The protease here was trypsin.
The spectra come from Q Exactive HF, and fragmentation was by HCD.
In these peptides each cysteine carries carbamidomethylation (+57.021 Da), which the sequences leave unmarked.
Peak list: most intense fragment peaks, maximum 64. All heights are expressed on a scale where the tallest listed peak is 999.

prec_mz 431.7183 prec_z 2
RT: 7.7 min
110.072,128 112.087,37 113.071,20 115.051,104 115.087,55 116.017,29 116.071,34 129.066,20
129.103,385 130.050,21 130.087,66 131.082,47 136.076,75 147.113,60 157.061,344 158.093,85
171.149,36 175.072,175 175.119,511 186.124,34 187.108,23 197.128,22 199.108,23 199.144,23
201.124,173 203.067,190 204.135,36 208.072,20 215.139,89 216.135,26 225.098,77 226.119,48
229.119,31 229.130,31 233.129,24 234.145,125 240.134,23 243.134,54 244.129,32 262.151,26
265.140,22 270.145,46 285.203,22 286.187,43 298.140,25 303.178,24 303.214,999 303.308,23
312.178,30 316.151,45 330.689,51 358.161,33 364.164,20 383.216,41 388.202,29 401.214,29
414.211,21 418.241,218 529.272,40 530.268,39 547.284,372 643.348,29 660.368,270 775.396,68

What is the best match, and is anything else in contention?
{"SDLEDKR": 0.99}

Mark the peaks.
112.087 R-17 immonium, 158.093 y1-17, 175.072 a2, 175.119 y1, 201.124 internal DL-28, 203.067 b2, 215.139 internal LE-28, 216.135 internal DK-28, 229.119 internal DL, 243.134 internal LE, 244.129 internal DK, 265.140 y4-18^2+, 285.203 y2-18, 286.187 y2-17, 298.140 b3-18, 303.214 y2, 316.151 b3, 330.689 y5^2+, 358.161 internal DLE, 388.202 y6^2+, 401.214 y3-17, 418.241 y3, 529.272 y4-18, 547.284 y4, 643.348 y5-17, 660.368 y5, 775.396 y6

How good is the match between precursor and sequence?
That is an error of +3.3 ppm, since the calculated m/z is 431.7169.